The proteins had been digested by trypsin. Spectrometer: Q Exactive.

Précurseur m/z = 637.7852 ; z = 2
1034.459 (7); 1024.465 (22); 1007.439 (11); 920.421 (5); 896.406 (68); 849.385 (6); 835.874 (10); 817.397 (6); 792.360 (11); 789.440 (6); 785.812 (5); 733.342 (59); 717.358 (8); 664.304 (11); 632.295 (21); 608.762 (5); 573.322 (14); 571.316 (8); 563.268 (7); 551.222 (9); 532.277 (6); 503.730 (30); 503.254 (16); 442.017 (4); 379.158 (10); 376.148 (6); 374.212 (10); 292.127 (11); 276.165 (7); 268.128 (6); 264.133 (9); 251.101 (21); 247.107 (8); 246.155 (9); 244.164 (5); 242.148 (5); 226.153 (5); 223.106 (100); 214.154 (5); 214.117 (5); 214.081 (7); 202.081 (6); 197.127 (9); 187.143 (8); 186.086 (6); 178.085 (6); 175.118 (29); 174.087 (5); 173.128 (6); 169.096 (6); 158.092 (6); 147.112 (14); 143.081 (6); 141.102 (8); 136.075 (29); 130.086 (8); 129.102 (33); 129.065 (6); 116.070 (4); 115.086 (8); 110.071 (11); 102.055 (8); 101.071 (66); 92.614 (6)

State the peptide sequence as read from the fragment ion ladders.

Precursor m/z 637.7852, charge 2+, neutral mass 1273.556 Da.

The y ions, taken from the C-terminus, build up from water plus a proton (19.018):
y1 175.118: +156.100 = R
y2 246.155: +71.037 = A
y3 374.212: +128.057 = Q
y4 503.254: +129.042 = E
y5 632.295: +129.041 = E
y6 733.342: +101.047 = T
y7 896.406: +163.064 = Y
y8 1024.465: +128.059 = Q
Delta mass, final y ion to intact peptide (MH+): 250.10 = a gap (could be S + Y, in either order)

b ions read from the N-terminal end; the starting point is a proton (1.007):
b2 251.101: +250.094 = a gap (could be S + Y, in either order)
b3 379.158: +128.057 = Q

So far the sequence reads [gap 250.094]QYTEEQAR, with masses in place of the unread parts.

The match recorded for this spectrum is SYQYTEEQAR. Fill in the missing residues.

- SY: calculated 250.095, observed 250.094
Calculated mass 1273.557 Da; observed 1273.556 Da.

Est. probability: 0.99
Fragment ions: 223.106 -> a2; 896.406 -> y7; 101.071 -> Imm-Q; 733.342 -> y6; 503.730 -> y8-H2O(2+); 175.118 -> y1; 136.075 -> Imm-Y; 1024.465 -> y8; 632.295 -> y5; 251.101 -> b2; 503.254 -> y4; 292.127 -> int(YQ); 1007.439 -> y8-NH3; 374.212 -> y3; 379.158 -> b3; 264.133 -> int(YQ-CO); 246.155 -> y2; 102.055 -> Imm-E; 158.092 -> y1-NH3